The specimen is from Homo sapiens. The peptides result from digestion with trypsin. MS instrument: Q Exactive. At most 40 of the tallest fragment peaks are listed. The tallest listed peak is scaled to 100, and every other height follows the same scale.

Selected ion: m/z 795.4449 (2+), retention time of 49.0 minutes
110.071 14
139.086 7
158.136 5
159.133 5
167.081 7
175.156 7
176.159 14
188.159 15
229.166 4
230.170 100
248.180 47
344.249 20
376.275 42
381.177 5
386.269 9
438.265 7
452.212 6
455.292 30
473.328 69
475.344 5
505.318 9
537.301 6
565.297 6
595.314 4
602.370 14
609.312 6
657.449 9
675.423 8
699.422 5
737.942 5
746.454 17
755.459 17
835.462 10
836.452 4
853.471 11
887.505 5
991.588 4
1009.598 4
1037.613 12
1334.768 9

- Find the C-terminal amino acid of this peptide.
  Lysine, written K.

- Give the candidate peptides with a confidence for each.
  (tmt)-RS(ph)PPADAIPK(tmt) [0.99]

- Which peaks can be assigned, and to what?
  [(230.17, "whole tag"), (376.28, "y1"), (381.18, "PPAD internal"), (386.27, "b1"), (452.21, "PPADA internal"), (455.29, "b2-H3PO4"), (473.33, "y2"), (565.30, "PPADAI internal"), (657.45, "y4"), (746.45, "p-H3PO4^2"), (835.46, "b6-H3PO4"), (1037.61, "y8")]

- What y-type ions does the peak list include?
  y1, y2, y4 and y8.

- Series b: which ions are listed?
  b1.

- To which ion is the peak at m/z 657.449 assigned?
  Identity of m/z 657.449: y4 - the last 4 residues (AIPK), charge 1+.